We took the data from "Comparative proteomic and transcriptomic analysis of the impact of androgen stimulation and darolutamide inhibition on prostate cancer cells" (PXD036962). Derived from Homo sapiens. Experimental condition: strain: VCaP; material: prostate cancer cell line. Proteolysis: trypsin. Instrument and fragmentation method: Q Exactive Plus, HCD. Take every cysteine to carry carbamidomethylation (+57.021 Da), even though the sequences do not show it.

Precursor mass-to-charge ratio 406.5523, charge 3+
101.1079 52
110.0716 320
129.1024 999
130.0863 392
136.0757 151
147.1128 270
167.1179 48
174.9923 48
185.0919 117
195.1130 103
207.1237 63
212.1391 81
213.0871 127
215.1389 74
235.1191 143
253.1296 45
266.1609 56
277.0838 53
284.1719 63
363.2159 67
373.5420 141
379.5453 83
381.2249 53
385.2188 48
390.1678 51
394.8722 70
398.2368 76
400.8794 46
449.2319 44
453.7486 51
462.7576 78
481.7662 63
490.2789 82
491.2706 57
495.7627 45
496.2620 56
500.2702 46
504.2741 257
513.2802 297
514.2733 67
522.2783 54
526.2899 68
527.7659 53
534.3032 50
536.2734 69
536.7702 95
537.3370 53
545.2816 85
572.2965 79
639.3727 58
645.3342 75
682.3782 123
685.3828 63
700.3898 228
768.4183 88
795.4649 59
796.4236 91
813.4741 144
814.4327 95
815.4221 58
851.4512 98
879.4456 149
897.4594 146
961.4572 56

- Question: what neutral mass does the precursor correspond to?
  The expression (m/z − 1.00728) × 3 evaluates to 1216.635 Da.

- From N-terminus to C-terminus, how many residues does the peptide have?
  The peptide is 9 residues long.

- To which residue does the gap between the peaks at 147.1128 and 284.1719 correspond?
  The separation is 137.0591, consistent with histidine (H) at residue mass 137.0589.

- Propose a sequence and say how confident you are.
  1. KM[+15.9949]EIYRPHK (99%)

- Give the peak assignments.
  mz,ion
129.1024,y1-H2O+
130.0863,y1-NH3+
110.0716,immonium H
513.2802,y8-CH4SO++
147.1128,y1+
700.3898,y5+
136.0757,immonium Y
813.4741,y6+
536.7702,y8-NH3++
545.2816,y8++
212.1391,b2-CH4SO+
462.7576,y7-H2O++
536.2734,b8++
363.2159,y3-H2O+
284.1719,y2+
266.1609,y2-H2O+
381.2249,y3+
527.7659,b8-NH3++
101.1079,a1+
390.1678,int(M[+15.9949]EI)
385.2188,parent-CH4SO+++
400.8794,parent-NH3+++

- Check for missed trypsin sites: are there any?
  It contains 1, located after K1.

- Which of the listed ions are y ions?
  y1, y2, y3, y5, y6 and y8.

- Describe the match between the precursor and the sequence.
  The mass error is -2.9 ppm, as the calculated m/z is 406.5535.

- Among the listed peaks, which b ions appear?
  b8.